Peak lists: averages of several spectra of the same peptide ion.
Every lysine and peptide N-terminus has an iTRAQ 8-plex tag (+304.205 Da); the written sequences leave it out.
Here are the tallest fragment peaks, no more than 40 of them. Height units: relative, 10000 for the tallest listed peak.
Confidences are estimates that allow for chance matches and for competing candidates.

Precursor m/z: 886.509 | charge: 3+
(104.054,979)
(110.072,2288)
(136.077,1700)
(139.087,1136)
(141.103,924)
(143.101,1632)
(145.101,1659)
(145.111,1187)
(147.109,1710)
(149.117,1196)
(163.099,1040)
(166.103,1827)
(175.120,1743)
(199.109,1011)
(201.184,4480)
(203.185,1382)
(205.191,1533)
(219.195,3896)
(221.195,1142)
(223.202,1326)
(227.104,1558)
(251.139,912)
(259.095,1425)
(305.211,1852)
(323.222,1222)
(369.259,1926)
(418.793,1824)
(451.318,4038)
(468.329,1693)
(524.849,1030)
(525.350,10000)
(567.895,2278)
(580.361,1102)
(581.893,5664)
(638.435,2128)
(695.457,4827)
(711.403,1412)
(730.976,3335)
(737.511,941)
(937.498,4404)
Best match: KVVNIINAMEPEMEK [99%]
Elemental formula: C96[13C]21H201N28[15N]3O33S2
Monoisotopic mass: 2656.5060 Da
Cleavages seen: 12 of 14
Taxon: Escherichia coli
Order not shown by the fragments: M9-E10, P11-E12
Matched peaks:
imm. M	104.054
EP-CO internal	199.109
EP internal	227.104
tag ion	305.211
b1++	369.259
b2++	418.793
y1	451.318
b3++	468.329
b4++	525.350
y2	580.361
b5++	581.893
b6++	638.435
b7++	695.457
y3	711.403
b8++	730.976
b1	737.511
y5	937.498

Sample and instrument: The sample was prepared from Escherichia coli. Fragmented using HCD.